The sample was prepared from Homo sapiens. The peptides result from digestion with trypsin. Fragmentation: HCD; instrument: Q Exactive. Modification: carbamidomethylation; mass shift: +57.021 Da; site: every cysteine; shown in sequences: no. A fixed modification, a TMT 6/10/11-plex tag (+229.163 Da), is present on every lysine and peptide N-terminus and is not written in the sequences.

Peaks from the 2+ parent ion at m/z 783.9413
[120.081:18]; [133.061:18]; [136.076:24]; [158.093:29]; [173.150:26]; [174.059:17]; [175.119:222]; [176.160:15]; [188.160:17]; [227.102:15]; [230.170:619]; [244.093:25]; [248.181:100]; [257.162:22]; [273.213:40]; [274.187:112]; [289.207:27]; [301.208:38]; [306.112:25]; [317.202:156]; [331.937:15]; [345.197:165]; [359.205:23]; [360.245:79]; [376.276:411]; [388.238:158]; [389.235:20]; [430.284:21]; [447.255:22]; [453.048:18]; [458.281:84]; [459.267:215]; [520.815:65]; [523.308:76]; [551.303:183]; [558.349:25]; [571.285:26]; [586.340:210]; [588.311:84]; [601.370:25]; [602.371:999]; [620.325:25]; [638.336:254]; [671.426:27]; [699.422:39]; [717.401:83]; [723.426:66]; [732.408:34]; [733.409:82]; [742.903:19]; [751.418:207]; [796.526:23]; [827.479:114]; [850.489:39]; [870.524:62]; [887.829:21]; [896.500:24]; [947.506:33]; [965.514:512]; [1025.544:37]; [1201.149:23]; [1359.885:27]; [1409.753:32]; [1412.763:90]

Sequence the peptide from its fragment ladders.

The precursor ion at m/z 783.9413 carries charge 2+, so its neutral mass is 1565.868 Da.

y series, read from the C-terminus, starting from water plus a proton (19.018):
y1 376.276: +357.258 = K(+229.16)
y3 602.371: +226.095 = maybe E + P; order not shown
y4 717.401: +115.030 = D
MH+ exceeds the last y ion by 849.47, corresponding to unidentified residues

b ions in order from the N-terminus, measured from a proton (1.007):
b1 317.202: +316.195 = S with the terminal +229.16
b2 388.238: +71.036 = A
b3 551.303: +163.065 = Y
b4 638.336: +87.033 = S
b5 751.418: +113.082 = L/I
b6 850.489: +99.071 = V
b7 965.514: +115.025 = D
The gap from the last b ion to the whole peptide (MH+, less water) is 583.35, which corresponds to unidentified residues

The steps fix SAYSLVD[226.095 Da]K, where a mass stands for residues that they leave open. Leu and Ile weigh the same, so both are written L.

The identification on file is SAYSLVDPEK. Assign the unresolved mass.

226.095 = PE (calculated 226.095)
The whole peptide comes to 1565.871 Da, against 1565.868 measured.

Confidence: confident, 99%
Annotated peaks:
- 376.276: y1+
- 602.371: y3+
- 717.401: y4+
- 317.202: b1+
- 388.238: b2+
- 551.303: b3+
- 638.336: b4+
- 751.418: b5+
- 850.489: b6+
- 965.514: b7+
- 620.325: b4-H2O+
- 733.409: b5-H2O+
- 947.506: b7-H2O+
- 289.207: a1+
- 360.245: a2+
- 523.308: a3+
- 723.426: a5+
- 227.102: internal-PE
- 136.076: imm Y
- 230.170: cleaved tag